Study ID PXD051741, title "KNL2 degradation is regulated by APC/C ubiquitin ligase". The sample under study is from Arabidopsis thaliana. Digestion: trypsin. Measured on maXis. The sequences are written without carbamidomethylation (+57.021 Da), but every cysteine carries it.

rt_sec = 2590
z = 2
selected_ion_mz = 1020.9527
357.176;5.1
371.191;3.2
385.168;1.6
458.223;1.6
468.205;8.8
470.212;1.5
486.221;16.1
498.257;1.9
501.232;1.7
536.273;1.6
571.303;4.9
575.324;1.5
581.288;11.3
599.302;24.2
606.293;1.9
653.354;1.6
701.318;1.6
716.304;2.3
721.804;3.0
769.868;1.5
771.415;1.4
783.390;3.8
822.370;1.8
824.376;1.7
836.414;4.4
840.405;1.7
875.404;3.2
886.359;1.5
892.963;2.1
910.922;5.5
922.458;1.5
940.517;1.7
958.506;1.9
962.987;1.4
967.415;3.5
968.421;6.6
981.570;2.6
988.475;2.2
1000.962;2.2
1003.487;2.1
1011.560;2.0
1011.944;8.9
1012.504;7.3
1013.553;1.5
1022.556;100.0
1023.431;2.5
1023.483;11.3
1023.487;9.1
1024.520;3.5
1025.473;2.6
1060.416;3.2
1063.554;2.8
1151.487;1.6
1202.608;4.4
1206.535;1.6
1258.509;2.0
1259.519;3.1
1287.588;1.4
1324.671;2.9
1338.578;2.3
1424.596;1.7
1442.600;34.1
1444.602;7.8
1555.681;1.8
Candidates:
- EIDQLPSPTSSNHDLDADS | 0.90
PTMs: none
Chemical formula: C83H129N23O37
Share of listed intensity explained: 39%
Bond coverage: 8 of 18
Observed mass: 2039.891 Da
Order taken from the database: E1-Q4, P6-S7, P8-T9, N12-D16
Ions assigned:
1442.600,y_14
599.302,b_5
486.221,b_4
581.288,b_5-H2O
1011.944,prec-H2O++
468.205,b_4-H2O
968.421,b_18++
910.922,b_17++
357.176,int(IDQ)
783.390,b_7
875.404,b_16++
1060.416,y_10
721.804,y_14++
1258.509,y_12
1555.681,y_15
1424.596,y_14-H2O
458.223,a_4
886.359,y_8
Apparently also in the isolation window: QELPVSGEPLAVESPM(+15.99)TNK (2+), giving b_3 371.191, y_5 606.293, y_7 822.370, b_8 840.405, y_11 1202.608